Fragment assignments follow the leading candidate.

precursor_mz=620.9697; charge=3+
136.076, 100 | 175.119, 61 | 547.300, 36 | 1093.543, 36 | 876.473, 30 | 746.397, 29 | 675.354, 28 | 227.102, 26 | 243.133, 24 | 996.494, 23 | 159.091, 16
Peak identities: 136.076 Y immonium, 175.119 y1, 227.102 int PE, 243.133 b2, 547.300 y4, 675.354 y5, 746.397 y6, 996.494 y8, 1093.543 y9
Assignment: LEAPEPMPSYAQMLQR, fairly high, 90%
Modifications: none
Monoisotopic mass: 1859.8910 Da
Explained intensity: 89%
Protein: Ceramide synthase 1 (Cers1, P27545)
Protein's organism: Mus musculus

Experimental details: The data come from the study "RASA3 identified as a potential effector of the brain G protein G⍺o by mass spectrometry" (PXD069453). Source species: Mus musculus. Conditions of this sample: material: whole brain lysate immunoprecipitate; treatment: control IgG IP; extract: gel plug in-gel tryptic digest. Digestion: trypsin. Measured on Q Exactive Plus.